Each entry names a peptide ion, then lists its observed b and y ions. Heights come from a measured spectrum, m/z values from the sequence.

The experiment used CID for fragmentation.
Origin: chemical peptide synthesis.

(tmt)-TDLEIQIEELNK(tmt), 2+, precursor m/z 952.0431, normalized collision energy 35
376.276 : 32 [y1]
446.245 : 12 [b2]
487.790 : 1 [y6++]
490.319 : 1 [y2]
551.819 : 2 [y7++]
559.329 : 22 [b3]
672.882 : 38 [y9++]
688.371 : 1 [b4]
729.424 : 3 [y10++]
732.445 : 1 [y4]
786.938 : 1 [y11++]
801.456 : 100 [b5]
861.488 : 3 [y5]
929.514 : 9 [b6]
1042.598 : 2 [b7]
1102.631 : 20 [y7]
1171.641 : 2 [b8]
1215.715 : 15 [y8]
1344.757 : 3 [y9]
1457.841 : 1 [y10]
1527.810 : 7 [b11]

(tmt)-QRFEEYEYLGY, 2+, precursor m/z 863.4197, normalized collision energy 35
352.187 : 1 [y3]
460.245 : 6 [b5++]
514.330 : 2 [b2]
515.250 : 1 [y4]
541.777 : 6 [b6++]
606.298 : 3 [b7++]
661.398 : 1 [b3]
687.830 : 97 [b8++]
744.372 : 100 [b9++]
772.883 : 58 [b10++]
790.441 : 6 [b4]
807.356 : 1 [y6]
919.484 : 8 [b5]
1065.441 : 1 [y8]
1082.547 : 6 [b6]
1211.589 : 21 [b7]
1212.510 : 6 [y9]
1368.611 : 2 [y10]
1374.653 : 16 [b8]
1487.737 : 3 [b9]
1544.758 : 1 [b10]

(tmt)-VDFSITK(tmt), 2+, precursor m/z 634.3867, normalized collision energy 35
329.239 : 19 [b1]
376.276 : 17 [y1]
444.266 : 100 [b2]
477.323 : 30 [y2]
590.407 : 16 [y3]
591.334 : 19 [b3]
677.440 : 27 [y4]
678.366 : 23 [b4]
791.450 : 15 [b5]
824.508 : 81 [y5]
892.498 : 9 [b6]
939.535 : 41 [y6]

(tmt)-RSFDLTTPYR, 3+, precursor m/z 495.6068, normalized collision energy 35
175.119 : 6 [y1]
193.639 : 1 [b1++]
237.155 : 2 [b2++]
310.690 : 1 [b3++]
319.169 : 7 [y5++]
338.182 : 1 [y2]
368.203 : 100 [b4++]
424.745 : 4 [b5++]
435.235 : 9 [y3]
473.303 : 2 [b2]
475.269 : 6 [b6++]
525.793 : 11 [b7++]
536.283 : 5 [y4]
574.319 : 2 [b8++]
620.372 : 1 [b3]
637.330 : 9 [y5]
655.851 : 16 [b9++]
735.399 : 1 [b4]
750.414 : 32 [y6]

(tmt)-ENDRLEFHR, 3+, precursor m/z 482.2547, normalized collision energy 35
175.119 : 21 [y1]
230.127 : 4 [y3++]
312.178 : 2 [y2]
351.190 : 2 [y5++]
359.213 : 7 [b1]
372.696 : 18 [b4++]
429.238 : 68 [b5++]
459.246 : 18 [y3]
493.759 : 18 [b6++]
543.776 : 10 [y8++]
567.293 : 16 [b7++]
588.289 : 43 [y4]
635.823 : 100 [b8++]
701.373 : 11 [y5]
1133.579 : 2 [b7]